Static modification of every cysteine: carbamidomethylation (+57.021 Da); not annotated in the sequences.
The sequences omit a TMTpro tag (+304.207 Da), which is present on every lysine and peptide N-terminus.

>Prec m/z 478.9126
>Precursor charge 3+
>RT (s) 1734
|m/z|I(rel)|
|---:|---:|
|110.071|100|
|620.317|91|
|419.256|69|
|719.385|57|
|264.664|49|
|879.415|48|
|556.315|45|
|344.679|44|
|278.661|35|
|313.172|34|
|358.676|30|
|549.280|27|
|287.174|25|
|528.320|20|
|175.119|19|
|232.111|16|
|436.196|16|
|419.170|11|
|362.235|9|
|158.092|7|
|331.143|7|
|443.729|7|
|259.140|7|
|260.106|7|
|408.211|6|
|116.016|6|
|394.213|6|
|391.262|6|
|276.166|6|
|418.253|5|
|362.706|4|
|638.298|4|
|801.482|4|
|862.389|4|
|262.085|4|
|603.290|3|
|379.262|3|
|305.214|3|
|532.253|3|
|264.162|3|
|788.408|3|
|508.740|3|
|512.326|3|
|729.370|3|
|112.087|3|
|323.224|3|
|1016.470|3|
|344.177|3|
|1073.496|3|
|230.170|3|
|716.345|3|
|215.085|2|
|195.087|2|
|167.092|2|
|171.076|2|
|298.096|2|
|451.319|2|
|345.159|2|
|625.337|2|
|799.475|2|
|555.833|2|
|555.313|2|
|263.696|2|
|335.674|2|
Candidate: GGHCVALCTR, very high
Molecular formula: C52[13C]7H100N18[15N]2O17S2 | Matched intensity: 75% | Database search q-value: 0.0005 | Protein match: Bone marrow proteoglycan (PRG2, P13727) | Location: 194-203 | Neutral mass: 1433.716 Da | Stretches of unproven order: none
Labelled peaks: 110.07 immonium H; 112.09 immonium R-NH3; 158.09 y1-NH3+; 167.09 internal GH-CO; 175.12 y1+; 195.09 internal GH; 232.11 internal CV-CO; 259.14 y2-NH3+; 260.11 internal CV; 262.09 internal CT; 276.17 y2+; 278.66 b3++; 298.10 internal HC; 305.21 cleaved tag; 331.14 internal CVA; 345.16 internal ALC; 358.68 b4++; 362.24 b1+; 391.26 a2+; 408.21 b5++; 419.17 y3-NH3+; 419.26 b2+; 436.20 y3+; 443.73 b6++; 508.74 y8++; 528.32 a3+; 532.25 y4-NH3+; 549.28 y4+; 556.32 b3+; 603.29 y5-NH3+; 620.32 y5+; 716.35 b4+; 719.39 y6+; 862.39 y7-NH3+; 879.42 y7+; 1016.47 y8+; 1073.50 y9+

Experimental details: The sample originates from Homo sapiens. The protein sample was treated with trypsin for digestion. Fragmentation by HCD; spectra measured on Orbitrap Exploris 480.